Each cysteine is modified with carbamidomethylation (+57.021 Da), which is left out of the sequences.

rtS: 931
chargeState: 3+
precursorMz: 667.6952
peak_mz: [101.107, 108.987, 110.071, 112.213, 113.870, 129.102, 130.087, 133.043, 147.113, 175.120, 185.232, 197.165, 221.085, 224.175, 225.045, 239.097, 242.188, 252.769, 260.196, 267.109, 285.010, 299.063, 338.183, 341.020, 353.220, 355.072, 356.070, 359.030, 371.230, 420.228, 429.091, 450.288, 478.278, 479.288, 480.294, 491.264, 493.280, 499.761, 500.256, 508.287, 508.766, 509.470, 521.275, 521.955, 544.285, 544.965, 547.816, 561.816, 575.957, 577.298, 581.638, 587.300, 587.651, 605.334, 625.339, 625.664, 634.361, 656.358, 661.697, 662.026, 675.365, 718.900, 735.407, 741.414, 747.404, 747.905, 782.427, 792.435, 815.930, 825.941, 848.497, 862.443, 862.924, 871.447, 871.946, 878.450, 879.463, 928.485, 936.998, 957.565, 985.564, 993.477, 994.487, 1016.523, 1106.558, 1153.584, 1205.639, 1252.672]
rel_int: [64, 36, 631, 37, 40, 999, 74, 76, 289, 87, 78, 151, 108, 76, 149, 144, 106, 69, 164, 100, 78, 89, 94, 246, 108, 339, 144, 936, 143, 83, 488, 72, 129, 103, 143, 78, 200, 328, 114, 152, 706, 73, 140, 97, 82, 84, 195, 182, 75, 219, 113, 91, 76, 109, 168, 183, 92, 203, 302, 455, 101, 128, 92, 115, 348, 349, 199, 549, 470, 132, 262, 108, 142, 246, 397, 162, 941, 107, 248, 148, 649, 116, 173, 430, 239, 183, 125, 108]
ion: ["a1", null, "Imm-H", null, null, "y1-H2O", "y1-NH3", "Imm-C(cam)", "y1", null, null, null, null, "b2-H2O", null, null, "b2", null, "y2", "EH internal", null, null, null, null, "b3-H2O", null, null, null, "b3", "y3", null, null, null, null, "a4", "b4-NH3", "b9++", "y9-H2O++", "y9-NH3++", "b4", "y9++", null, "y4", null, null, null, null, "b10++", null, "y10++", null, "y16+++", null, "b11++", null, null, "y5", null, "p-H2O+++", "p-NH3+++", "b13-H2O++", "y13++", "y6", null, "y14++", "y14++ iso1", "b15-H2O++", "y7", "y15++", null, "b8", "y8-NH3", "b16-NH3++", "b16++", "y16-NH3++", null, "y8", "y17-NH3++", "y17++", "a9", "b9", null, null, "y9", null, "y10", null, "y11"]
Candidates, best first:
1) KIEHGALVHHSGTITCLK (secure)
Modifications: only the fixed ones
Molecular formula: C87H145N27O25S
Monoisotopic mass: 2000.0626 Da
Precursor mass error: +0.6 ppm
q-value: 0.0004
Protein match: p21-activated protein kinase-interacting protein 1 (PAK1IP1, Q9NWT1)
Protein's organism: Homo sapiens
Precursor neutral mass: 2000.064 Da
Stretches of unproven order: A6-L7

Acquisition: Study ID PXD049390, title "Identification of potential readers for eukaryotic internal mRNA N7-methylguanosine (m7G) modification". The sample was taken from Homo sapiens. The sample: strain: HepG2; material: cell lysate; extract: biotinylated RNA probe streptavidin pull-down; fraction: gel band 05. For digestion, trypsin was used. Tandem mass spectra were obtained on Orbitrap Fusion Lumos.